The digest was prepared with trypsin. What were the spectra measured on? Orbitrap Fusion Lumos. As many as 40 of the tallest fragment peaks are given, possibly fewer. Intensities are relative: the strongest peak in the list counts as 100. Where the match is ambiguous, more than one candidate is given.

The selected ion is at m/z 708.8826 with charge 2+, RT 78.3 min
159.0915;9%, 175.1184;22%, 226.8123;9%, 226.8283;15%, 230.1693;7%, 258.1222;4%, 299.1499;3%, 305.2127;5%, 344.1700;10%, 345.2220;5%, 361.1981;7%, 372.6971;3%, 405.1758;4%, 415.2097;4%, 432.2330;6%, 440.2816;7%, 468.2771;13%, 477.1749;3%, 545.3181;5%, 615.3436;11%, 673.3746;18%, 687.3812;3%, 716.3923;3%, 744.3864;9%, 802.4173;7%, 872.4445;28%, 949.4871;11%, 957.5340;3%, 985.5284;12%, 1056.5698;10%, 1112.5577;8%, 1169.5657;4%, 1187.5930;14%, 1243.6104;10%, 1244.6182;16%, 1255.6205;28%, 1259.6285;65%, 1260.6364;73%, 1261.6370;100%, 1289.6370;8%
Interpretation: [+304.2071]-YFEQLAWR
How sure: near certain, 99%
Other contenders: none in contention
Modified residues: a TMTpro tag on the N-terminus
Chemical formula: C62[13C]7H98N14[15N]2O16
Monoisotopic mass: 1415.7522 Da
Precursor error: -1.1 ppm
Share of listed intensity explained: 35%
Bond coverage: 7 of 7
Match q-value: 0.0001
Order not shown by the fragments: none
Peak assignments: y1 175.1184, y2 361.1981, y3 432.2330, y4 545.3181, y5 673.3746, y6 802.4173, y7 949.4871, b1 468.2771, b2 615.3436, b3 744.3864, b4 872.4445, b5 985.5284, b6 1056.5698, y2-NH3 344.1700, y3-NH3 415.2097, a1 440.2816, a3 716.3923, a5 957.5340, internal-FEQ 405.1758, W immonium 159.0915, tag ion 305.2127